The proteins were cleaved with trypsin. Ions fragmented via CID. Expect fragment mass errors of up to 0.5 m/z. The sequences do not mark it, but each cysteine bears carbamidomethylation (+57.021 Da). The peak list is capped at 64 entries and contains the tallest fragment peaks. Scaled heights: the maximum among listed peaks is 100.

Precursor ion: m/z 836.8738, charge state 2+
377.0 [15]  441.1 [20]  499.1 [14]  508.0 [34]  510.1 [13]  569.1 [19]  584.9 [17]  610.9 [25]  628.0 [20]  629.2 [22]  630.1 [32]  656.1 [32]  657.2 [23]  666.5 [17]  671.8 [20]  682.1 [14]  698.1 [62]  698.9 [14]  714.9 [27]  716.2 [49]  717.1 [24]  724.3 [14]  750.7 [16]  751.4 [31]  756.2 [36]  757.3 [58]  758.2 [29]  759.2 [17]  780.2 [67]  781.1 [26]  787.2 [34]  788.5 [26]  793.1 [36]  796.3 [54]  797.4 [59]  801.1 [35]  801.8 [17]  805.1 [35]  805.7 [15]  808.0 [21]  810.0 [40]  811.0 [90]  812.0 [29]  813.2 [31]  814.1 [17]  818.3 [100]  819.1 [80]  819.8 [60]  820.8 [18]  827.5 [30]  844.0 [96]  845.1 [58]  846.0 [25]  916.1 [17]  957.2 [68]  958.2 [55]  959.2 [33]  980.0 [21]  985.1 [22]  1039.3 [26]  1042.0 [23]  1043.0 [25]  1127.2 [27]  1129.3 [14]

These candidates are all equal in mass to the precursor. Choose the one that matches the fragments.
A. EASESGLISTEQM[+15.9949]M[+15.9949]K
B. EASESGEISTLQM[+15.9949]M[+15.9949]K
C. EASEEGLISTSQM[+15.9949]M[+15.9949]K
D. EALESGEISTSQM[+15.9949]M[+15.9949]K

C.

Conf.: near certain
Labelled peaks:
- y7, 844.0
- y8, 957.2
- y7 isotope, 845.1
- y6, 757.3
- b7, 716.2
- y5, 656.1
- y6 isotope, 758.2
- y10, 1127.2
- b7 isotope, 717.1
- y3, 441.1
- y4, 569.1
- b9, 916.1